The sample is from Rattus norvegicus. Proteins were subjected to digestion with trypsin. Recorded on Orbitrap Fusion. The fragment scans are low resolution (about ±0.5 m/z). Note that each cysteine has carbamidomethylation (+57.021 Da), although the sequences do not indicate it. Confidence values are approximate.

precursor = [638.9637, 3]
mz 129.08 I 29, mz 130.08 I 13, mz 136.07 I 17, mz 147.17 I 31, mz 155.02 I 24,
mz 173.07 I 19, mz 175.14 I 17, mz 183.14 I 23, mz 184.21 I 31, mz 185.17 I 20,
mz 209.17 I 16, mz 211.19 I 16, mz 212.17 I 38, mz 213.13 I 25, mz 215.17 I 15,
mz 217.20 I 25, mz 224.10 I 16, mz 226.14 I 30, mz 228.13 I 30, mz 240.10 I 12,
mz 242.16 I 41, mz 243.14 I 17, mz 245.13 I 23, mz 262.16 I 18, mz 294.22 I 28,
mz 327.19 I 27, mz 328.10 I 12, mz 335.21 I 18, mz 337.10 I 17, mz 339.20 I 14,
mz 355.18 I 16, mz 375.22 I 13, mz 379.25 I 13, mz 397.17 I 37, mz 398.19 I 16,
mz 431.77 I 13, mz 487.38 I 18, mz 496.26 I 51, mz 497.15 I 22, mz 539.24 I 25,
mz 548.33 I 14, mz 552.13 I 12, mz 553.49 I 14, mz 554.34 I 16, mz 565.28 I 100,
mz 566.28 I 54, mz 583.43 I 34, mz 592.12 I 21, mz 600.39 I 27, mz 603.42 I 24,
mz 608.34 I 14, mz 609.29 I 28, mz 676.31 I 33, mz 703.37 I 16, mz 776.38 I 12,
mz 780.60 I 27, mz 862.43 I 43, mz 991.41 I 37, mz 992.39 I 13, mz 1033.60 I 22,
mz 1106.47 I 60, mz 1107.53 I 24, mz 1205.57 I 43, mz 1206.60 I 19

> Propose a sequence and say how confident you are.
LNQPGSIVDEGEHCFGR (99%)

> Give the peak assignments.
y1 175.14 | y2-NH3 215.17 | b2 228.13 | y3 379.25 | y7^2+ 431.77 | y8-H2O^2+ 487.38 | y8^2+ 496.26 | y4 539.24 | y10^2+ 603.42 | y5 676.31 | y12^2+ 703.37 | y14^2+ 780.60 | y7 862.43 | y8 991.41 | y8 isotope 992.39 | y9 1106.47 | y9 isotope 1107.53 | y10 1205.57 | y10 isotope 1206.60